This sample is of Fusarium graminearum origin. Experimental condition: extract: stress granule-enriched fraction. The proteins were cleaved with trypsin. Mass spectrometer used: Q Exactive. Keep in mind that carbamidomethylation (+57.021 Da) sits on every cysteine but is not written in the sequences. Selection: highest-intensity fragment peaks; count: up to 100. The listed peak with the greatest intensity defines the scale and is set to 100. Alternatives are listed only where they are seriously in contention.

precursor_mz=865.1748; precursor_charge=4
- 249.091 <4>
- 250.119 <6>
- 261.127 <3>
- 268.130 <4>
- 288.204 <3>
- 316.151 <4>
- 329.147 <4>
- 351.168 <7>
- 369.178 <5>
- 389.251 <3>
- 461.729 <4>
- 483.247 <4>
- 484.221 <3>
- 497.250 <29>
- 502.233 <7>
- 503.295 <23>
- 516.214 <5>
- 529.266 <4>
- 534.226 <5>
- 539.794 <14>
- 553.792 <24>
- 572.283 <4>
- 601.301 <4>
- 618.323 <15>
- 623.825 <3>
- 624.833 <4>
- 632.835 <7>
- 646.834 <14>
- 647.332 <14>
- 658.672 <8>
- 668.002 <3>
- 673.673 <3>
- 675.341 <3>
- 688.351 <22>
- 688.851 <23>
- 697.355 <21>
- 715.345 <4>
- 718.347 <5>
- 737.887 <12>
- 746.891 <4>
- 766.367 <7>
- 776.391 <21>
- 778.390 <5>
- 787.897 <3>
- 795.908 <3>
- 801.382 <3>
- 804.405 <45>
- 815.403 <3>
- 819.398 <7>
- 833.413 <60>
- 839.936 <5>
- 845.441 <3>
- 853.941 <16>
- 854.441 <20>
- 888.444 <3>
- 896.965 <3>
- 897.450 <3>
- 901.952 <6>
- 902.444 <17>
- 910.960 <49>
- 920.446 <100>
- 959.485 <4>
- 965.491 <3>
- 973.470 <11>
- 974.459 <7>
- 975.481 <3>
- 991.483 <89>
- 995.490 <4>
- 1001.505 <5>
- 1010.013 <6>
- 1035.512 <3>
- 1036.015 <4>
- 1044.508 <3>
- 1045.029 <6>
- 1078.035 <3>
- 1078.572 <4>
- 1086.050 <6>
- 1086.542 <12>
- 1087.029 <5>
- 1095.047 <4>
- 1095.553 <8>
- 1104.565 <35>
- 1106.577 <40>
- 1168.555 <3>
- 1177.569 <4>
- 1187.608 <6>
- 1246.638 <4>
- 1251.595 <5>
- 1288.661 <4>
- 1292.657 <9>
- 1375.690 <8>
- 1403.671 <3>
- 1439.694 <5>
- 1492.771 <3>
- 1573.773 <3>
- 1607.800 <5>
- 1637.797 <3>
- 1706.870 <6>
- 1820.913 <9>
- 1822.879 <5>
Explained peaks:
249.091,int(TM(ox))
261.127,int(M(ox)I)
288.204,y2
316.151,int(TVD)
329.147,int(DVN)
389.251,y3
461.729,b9++
497.250,b10++
502.233,int(WTVD)
503.295,y4
534.226,int(PTSTM(ox))
553.792,b11++
572.283,b5
601.301,y5-NH3
618.323,y5
646.834,b12++
647.332,b12++ 13C
673.673,b19+++
688.351,b13-H2O++
688.851,b13-H2O++ 13C
697.355,b13++
737.887,b14-H2O++
746.891,b14++
766.367,b7
776.391,y7
804.405,b15++
815.403,y8-H2O
819.398,y16++
833.413,y8
853.941,b16++
854.441,b16++ 13C
901.952,b17-H2O++
910.960,b17++
920.446,y9
959.485,b18++
973.470,y10-H2O
974.459,y10-NH3
975.481,b10-H2O
991.483,y10
1001.505,b19-NH3++
1010.013,b19++
1095.047,b21-H2O++
1095.553,b21-H2O++ 13C
1104.565,y11
1106.577,b11
1168.555,b22-H2O++
1177.569,b22++
1187.608,y12-CH4SO
1251.595,y12
1292.657,b12
1375.690,b13-H2O
1439.694,y14
1492.771,b14
1607.800,b15
1637.797,y16
1706.870,b16
1820.913,b17
Proposed peptides:
* LGTYHGHVGAIWTVDVNPTSTM(ox)IASGSADNTIR 0.99
Modified residues: oxidation on M22 | Formula: C149H233N43O50S | Theoretical neutral mass: 3456.6732 Da | Matched intensity: 81% | Cleavages seen: 23 of 32 | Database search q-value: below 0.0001 | Species: Gibberella zeae | Residues the ladder does not order: L1-H5, G6-H7, V8-G9, S20-T21, S27-A28, I32-R33